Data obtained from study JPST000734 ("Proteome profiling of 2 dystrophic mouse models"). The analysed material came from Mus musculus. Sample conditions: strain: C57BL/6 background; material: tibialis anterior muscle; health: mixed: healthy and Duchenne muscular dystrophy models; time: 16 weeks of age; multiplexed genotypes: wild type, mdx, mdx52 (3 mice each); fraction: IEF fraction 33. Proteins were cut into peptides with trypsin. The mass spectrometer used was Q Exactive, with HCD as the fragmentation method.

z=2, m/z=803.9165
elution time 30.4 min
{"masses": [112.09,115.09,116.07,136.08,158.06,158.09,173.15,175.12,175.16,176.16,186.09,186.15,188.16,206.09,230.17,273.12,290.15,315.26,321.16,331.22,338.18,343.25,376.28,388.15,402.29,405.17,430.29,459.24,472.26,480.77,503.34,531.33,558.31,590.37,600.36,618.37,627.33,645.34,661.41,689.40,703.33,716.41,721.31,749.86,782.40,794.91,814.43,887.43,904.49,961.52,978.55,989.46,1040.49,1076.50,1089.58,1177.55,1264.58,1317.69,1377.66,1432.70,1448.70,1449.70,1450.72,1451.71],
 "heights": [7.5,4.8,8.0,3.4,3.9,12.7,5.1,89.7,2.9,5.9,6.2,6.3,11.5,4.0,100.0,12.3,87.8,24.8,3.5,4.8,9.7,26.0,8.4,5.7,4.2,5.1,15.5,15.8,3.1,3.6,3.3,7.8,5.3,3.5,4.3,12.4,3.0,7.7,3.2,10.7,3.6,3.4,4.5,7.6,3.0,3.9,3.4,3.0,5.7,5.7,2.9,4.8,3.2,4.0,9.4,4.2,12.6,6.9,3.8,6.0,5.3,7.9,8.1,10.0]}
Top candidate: [TMT6plex]-LSTSANTGQIDDR
Est. probability: 0.99
Molecular formula: C62[13C]4H112N19[15N]O26 | Monoisotopic mass: 1605.8161 Da | Share of listed intensity explained: 73% | Backbone bonds with an ion: 11 of 12 | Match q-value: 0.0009 | Protein match: Solute carrier family 41 member 3 (Slc41a3, Q921R8) | Organism: Mus musculus | Observed mass: 1605.818 Da
Ion assignments:
112.09 imm(R-NH3)
158.09 y(1)-NH3
175.12 y(1)
186.09 int(AN)
230.17 cleaved tag
273.12 y(2)-NH3
290.15 y(2)
315.26 a(1)
343.25 b(1)
388.15 y(3)-NH3
402.29 a(2)
405.17 y(3)
430.29 b(2)
503.34 a(3)
531.33 b(3)
590.37 a(4)
600.36 b(4)-H2O
618.37 b(4)
661.41 a(5)
689.40 b(5)
703.33 y(6)
794.91 p-H2O 2+
904.49 b(7)
961.52 b(8)
989.46 y(9)
1076.50 y(10)
1089.58 b(9)
1177.55 y(11)
1264.58 y(12)
1317.69 b(11)
1432.70 b(12)